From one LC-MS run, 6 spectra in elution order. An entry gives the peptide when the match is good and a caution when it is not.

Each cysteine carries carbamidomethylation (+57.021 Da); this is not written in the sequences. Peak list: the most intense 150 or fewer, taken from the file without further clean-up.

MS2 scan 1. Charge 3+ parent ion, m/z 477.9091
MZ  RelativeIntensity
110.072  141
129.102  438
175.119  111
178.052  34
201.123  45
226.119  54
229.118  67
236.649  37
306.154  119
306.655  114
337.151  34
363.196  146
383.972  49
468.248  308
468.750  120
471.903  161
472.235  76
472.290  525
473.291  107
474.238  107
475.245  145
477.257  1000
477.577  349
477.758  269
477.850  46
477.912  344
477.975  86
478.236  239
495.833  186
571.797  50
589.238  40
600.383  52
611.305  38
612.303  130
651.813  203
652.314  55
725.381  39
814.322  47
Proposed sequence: KCGENQNKPLSR via the M+1 peak
Confidence in the match: high, 99%
Formula: C57H99N21O20S
Bonds covered: 6 of 11
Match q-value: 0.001
Assigned peaks: 472.290 -> y4; 477.577 -> p+++; 477.912 -> p+++ M+1; 651.813 -> y11++; 471.903 -> p-NH3+++; 175.119 -> y1; 473.291 -> y4 M+1; 472.235 -> p-NH3+++ M+1; 652.314 -> y11++ M+1; 600.383 -> y5; 571.797 -> y10++; 814.322 -> b7-NH3; 589.238 -> b5; 236.649 -> y4++

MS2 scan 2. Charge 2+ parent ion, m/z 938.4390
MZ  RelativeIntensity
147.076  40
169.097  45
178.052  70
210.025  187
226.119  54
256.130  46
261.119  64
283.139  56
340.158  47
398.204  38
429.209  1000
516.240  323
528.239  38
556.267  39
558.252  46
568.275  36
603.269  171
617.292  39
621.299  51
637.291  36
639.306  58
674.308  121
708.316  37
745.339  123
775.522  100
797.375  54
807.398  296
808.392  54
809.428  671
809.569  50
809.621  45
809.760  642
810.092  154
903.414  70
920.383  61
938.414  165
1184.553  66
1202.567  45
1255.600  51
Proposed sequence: STAPSAAASASASAAASSPAGGGA
Confidence in the match: fairly high, 90%
Formula: C74H122N24O33
Bonds covered: 8 of 23
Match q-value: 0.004
Assigned peaks: 429.209 -> y6; 516.240 -> y7; 603.269 -> y8; 745.339 -> y10; 674.308 -> y9; 903.414 -> y12; 1184.553 -> b15-H2O; 261.119 -> y4; 639.306 -> b8-H2O; 283.139 -> internal PAGG; 226.119 -> internal PAG; 797.375 -> b10-H2O; 1255.600 -> b16-H2O; 340.158 -> internal PAGGG; 256.130 -> internal APS; 1202.567 -> b15; 169.097 -> internal AP; 147.076 -> y2; 398.204 -> internal PSAAA; 568.275 -> b7-H2O

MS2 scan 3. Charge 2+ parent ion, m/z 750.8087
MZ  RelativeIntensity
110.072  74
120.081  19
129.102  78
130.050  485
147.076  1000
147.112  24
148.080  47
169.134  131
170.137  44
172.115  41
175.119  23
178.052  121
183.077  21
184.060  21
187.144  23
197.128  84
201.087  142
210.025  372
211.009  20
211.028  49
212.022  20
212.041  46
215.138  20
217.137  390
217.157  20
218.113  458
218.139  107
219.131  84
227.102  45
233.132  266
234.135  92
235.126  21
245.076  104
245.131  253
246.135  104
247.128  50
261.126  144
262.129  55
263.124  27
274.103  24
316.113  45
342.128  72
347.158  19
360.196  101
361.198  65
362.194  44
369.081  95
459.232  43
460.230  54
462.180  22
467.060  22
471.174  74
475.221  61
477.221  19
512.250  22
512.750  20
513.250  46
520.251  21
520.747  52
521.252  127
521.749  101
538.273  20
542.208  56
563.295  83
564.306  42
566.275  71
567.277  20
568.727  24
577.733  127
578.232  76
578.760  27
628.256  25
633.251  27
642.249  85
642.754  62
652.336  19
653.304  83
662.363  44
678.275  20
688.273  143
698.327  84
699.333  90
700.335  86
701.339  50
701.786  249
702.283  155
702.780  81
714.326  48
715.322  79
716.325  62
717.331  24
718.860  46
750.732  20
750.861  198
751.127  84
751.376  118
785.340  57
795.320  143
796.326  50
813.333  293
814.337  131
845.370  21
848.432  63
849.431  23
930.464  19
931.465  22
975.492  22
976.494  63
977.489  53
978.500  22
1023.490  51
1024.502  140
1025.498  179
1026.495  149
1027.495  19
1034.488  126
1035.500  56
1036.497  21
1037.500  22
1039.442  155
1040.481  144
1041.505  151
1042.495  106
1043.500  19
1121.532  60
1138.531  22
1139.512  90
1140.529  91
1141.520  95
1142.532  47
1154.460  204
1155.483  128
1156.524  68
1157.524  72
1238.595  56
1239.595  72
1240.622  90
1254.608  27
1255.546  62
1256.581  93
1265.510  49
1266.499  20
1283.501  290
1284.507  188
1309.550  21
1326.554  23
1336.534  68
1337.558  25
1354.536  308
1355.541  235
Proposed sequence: LTWHS[Formyl]CPEDEAQ
Confidence in the match: very low, 30%
Also possible: LT[Formyl]WHSCPEDEAQ, very low, 25%; [Formyl]-LTWHSCPEDEAQ, very low, 25%; anything else, very low, 20%
The doubt is over which residue is modified.
Assigned peaks (first sequence): 147.076 -> y1; 130.050 -> y1-NH3; 218.113 -> y2; 1354.536 -> b11; 813.333 -> b6; 1283.501 -> b10; 1355.541 -> b11 M+1; 1154.460 -> b9; 1284.507 -> b10 M+1; 795.320 -> b6-H2O; 688.273 -> y6; 201.087 -> y2-NH3; 814.337 -> b6 M+1; 577.733 -> b9++; 245.076 -> internal ED; 642.249 -> b10++; 197.128 -> b2-H2O; 653.304 -> b5; 578.232 -> b9++ M+1; 110.072 -> imm. H; 471.174 -> internal PEDE; 342.128 -> internal PED; 1336.534 -> b11-H2O; 642.754 -> b10++ M+1; 785.340 -> a6; 542.208 -> internal PEDEA; 796.326 -> b6-H2O M+1; 148.080 -> y1 M+1; 316.113 -> internal DEA; 227.102 -> internal PE; 633.251 -> b10-H2O++; 568.727 -> b9-H2O++; 187.144 -> a2; 462.180 -> y4; 215.138 -> b2; 538.273 -> b4; 347.158 -> y3

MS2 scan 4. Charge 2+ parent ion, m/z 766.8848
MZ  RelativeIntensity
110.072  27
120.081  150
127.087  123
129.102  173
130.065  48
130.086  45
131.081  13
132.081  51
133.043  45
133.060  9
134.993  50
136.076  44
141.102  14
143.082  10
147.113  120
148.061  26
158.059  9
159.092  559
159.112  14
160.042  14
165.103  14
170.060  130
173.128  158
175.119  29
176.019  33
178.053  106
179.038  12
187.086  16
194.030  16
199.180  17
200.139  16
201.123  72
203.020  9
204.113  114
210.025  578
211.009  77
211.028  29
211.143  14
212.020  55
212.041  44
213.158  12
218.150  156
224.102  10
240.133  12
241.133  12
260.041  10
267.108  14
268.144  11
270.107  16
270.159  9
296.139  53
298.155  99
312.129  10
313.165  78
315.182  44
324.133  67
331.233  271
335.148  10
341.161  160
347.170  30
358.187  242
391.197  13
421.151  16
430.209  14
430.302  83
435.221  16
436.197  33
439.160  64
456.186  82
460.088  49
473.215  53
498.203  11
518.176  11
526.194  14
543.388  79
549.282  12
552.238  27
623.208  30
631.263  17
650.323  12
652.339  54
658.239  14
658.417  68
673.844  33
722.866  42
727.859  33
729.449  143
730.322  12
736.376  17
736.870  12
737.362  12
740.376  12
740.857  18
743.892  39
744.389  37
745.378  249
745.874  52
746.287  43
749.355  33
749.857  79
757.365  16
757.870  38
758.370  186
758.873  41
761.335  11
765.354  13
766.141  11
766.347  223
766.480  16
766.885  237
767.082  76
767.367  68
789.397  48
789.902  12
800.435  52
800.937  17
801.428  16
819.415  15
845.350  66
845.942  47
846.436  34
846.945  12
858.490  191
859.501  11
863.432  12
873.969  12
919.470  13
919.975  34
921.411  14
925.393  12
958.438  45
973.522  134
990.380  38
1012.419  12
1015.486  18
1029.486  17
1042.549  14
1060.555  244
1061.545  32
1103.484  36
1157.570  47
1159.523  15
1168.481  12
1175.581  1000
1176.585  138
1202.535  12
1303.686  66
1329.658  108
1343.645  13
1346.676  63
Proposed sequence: WK[Carbamyl]DSDEADLVLAK
Confidence in the match: fairly high, 90%
Formula: C67H105N17O24
Bonds covered: 12 of 12
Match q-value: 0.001
Assigned peaks: 1175.581 -> y11; 159.092 -> imm. W; 331.233 -> y3; 1060.555 -> y10; 358.187 -> b2; 766.885 -> p++; 858.490 -> y8; 758.370 -> p-NH3++; 129.102 -> y1-H2O; 341.161 -> b2-NH3; 218.150 -> y2; 729.449 -> y7; 1176.585 -> y11 M+1; 973.522 -> y9; 147.113 -> y1; 1329.658 -> y12-NH3; 430.302 -> y4; 456.186 -> b3-NH3; 543.388 -> y5; 201.123 -> y2-NH3; 658.417 -> y6; 1346.676 -> y12; 473.215 -> b3; 1157.570 -> y11-H2O; 130.086 -> y1-NH3; 758.873 -> p-NH3++ M+1; 757.870 -> p-H2O++; 990.380 -> b8; 673.844 -> y12++; 552.238 -> b9++; 200.139 -> y2-H2O; 1042.549 -> y10-H2O; 658.239 -> b5-NH3; 1202.535 -> b10; 213.158 -> internal LV; 859.501 -> y8 M+1

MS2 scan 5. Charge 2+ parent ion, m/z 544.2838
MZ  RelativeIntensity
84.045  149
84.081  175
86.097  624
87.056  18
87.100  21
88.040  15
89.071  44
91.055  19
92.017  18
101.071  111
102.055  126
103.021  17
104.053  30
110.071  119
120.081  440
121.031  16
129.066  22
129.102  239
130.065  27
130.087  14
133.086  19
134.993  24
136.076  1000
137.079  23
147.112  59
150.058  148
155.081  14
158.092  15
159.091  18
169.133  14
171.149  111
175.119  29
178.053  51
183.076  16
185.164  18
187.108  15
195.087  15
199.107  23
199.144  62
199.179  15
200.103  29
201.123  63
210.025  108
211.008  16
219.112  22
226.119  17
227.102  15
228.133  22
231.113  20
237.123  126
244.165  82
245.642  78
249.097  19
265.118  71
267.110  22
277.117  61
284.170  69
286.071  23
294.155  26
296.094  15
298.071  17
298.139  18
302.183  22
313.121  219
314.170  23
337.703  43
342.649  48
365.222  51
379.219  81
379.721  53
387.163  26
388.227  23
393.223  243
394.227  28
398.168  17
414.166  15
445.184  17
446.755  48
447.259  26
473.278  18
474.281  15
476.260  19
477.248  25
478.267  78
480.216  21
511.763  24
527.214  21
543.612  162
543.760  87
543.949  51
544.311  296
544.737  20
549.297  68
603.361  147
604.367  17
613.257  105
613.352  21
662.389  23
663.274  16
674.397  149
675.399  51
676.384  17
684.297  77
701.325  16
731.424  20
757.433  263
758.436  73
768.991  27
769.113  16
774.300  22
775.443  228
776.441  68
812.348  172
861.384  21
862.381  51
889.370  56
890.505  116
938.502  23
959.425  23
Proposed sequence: HGVVPLATYM
Confidence in the match: high, 99%
Formula: C50H78N12O13S
Bonds covered: 8 of 9
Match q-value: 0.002
Assigned peaks: 136.076 -> imm. Y; 86.097 -> imm. L/I; 757.433 -> b8-H2O; 393.223 -> b4; 775.443 -> b8; 313.121 -> y2; 674.397 -> b7; 150.058 -> y1; 603.361 -> b6; 237.123 -> internal TY-CO; 110.071 -> imm. H; 171.149 -> internal VV-CO; 379.219 -> b8-H2O++; 245.642 -> b5++; 758.436 -> b8-H2O M+1; 265.118 -> internal TY; 776.441 -> b8 M+1; 199.144 -> internal VV; 379.721 -> b8-H2O++ M+1; 675.399 -> b7 M+1; 337.703 -> b7++; 104.053 -> imm. M; 394.227 -> b4 M+1; 294.155 -> b3; 137.079 -> imm. Y M+1; 938.502 -> b9; 388.227 -> b8++; 302.183 -> b6++; 87.100 -> imm. L/I M+1; 604.367 -> b6 M+1; 414.166 -> y3; 195.087 -> b2

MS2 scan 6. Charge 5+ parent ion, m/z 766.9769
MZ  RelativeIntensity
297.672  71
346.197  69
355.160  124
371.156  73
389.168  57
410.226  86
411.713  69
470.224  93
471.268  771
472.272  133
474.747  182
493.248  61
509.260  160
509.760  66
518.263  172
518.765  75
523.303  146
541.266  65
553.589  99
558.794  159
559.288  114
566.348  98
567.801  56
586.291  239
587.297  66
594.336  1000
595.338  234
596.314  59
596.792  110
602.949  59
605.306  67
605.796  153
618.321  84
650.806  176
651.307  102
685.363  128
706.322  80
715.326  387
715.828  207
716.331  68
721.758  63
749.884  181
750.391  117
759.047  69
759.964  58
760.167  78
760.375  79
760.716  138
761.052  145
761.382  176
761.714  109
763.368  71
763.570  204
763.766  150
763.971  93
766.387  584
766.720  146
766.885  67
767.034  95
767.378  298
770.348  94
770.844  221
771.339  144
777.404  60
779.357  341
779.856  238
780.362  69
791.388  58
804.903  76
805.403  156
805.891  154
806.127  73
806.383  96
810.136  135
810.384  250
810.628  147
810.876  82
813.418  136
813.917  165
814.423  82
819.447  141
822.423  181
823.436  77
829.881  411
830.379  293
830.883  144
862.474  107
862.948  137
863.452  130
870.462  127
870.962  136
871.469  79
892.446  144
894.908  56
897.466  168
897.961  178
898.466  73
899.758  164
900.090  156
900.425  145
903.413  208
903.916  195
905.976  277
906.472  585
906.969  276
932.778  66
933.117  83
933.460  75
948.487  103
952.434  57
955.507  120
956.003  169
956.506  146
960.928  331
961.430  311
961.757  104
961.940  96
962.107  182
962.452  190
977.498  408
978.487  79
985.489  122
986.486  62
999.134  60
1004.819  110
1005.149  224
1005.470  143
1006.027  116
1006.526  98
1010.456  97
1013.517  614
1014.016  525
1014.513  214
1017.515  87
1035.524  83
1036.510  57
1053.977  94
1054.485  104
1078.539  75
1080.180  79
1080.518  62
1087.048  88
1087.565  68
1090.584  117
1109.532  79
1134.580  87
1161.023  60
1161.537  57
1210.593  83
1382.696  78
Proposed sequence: RPPTAAPQESVTFKDVSVDFTQEEWYHVDPAQR
Confidence in the match: high, 99%
Formula: C171H252N46O55
Bonds covered: 24 of 32
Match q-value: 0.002
Assigned peaks: 594.336 -> b6; 471.268 -> y4; 1013.517 -> b19++; 906.472 -> b17++; 1014.016 -> b19++ M+1; 829.881 -> y13++; 715.326 -> y11++; 779.357 -> y12++; 960.928 -> y15++; 961.430 -> y15++ M+1; 830.379 -> y13++ M+1; 906.969 -> b17++ M+1; 586.291 -> y5; 779.856 -> y12++ M+1; 595.338 -> b6 M+1; 770.844 -> y12-NH3++; 1014.513 -> b19++ M+2; 903.413 -> y14++; 715.828 -> y11++ M+1; 763.570 -> p-NH3^5; 903.916 -> y14++ M+1; 474.747 -> b9++; 822.423 -> y7; 897.961 -> b17-H2O++ M+1; 650.806 -> y10++; 518.263 -> b10++; 956.003 -> b18++; 897.466 -> b17-H2O++; 813.917 -> b15++ M+1; 899.758 -> y22+++; 509.260 -> b10-H2O++; 558.794 -> b11-H2O++; 900.090 -> y22+++ M+1; 805.403 -> y7-NH3; 763.766 -> p-NH3^5 M+1; 523.303 -> b5; 956.506 -> b18++ M+1; 900.425 -> y22+++ M+2; 830.883 -> y13++ M+2; 819.447 -> b8; 862.948 -> b16++; 813.418 -> b15++; 472.272 -> y4 M+1; 863.452 -> b16++ M+1; 685.363 -> y6; 355.160 -> internal PQE; 985.489 -> y8; 559.288 -> b11-NH3++; 1054.485 -> y17++ M+1; 948.487 -> b9; 651.307 -> y10++ M+1; 553.589 -> y13+++; 1010.456 -> y16++; 1053.977 -> y17++; 770.348 -> y12-H2O++; 763.971 -> p-NH3^5 M+2; 1087.048 -> b20++; 1017.515 -> b10-H2O; 1134.580 -> b11; 410.226 -> b8++; 618.321 -> b12++; 933.117 -> y23+++ M+1; 1035.524 -> b10; 814.423 -> b15++ M+2; 706.322 -> y11-H2O++; 1382.696 -> b13; 804.903 -> b15-NH3++; 1078.539 -> b20-NH3++; 518.765 -> b10++ M+1; 898.466 -> b17-H2O++ M+2; 763.368 -> p-H2O^5; 297.672 -> b6++; 411.713 -> y7++; 346.197 -> b7++; 780.362 -> y12++ M+2; 716.331 -> y11++ M+2; 509.760 -> b10-H2O++ M+1; 587.297 -> y5 M+1; 932.778 -> y23+++; 986.486 -> y8 M+1; 493.248 -> y8++; 1161.023 -> y19++; 894.908 -> y14-NH3++; 567.801 -> b11++

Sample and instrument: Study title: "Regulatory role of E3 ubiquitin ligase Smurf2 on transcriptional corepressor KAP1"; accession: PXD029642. Sample from Homo sapiens. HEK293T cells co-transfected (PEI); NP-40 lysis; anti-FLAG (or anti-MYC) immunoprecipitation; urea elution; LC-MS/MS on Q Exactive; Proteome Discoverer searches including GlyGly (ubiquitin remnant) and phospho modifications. Experimental condition: strain: HEK293T; material: cells; genotype: FLAG-KAP1 overexpression. The peptides come from proteins digested with trypsin. Instrument used: Q Exactive. Fragmentation used: HCD.